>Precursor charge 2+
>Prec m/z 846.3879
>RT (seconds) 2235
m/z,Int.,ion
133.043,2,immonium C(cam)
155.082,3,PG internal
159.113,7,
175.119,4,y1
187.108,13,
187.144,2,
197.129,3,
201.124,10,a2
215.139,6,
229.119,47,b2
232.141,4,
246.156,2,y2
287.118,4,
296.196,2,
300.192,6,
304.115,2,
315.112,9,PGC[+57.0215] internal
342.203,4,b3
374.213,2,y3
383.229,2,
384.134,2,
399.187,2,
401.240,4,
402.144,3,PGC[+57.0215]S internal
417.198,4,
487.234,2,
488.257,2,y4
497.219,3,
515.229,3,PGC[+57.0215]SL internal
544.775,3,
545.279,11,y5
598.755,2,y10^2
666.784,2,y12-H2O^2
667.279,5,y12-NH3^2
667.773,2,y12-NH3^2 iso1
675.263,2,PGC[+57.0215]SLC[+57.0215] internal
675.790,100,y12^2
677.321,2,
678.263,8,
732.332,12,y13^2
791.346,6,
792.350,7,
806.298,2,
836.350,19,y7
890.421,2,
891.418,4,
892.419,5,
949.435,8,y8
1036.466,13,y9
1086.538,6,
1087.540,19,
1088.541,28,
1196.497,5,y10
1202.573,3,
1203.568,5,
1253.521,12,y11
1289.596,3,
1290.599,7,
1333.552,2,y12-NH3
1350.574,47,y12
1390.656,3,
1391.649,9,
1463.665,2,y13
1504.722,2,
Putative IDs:
1. VEIPGC[+57.0215]SLC[+57.0215]MGNQAR (confidence 0.99)
Modifications: carbamidomethylation on C6 and carbamidomethylation on C9 | Formula: C67H114N22O23S3 | Theoretical neutral mass: 1690.7589 Da | Error: +1.4 ppm | Bonds covered: 12 of 14 | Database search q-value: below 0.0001 | Observed mass: 1690.761 Da | Order not shown by the fragments: V1-E2, C9-M10
Probable co-eluting peptide: SVITSDPVVIGNC[+57.0215]DGR [z=2] - 187.108 (b2), 232.141 (y2), 300.192 (b3), 401.240 (b4), 678.263 (y6), 791.346 (y7), 890.421 (y8), 1086.538 (y10)

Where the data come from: The sample comes from Photorhabdus laumondii. enzyme=trypsin. The measurements were made on Q Exactive.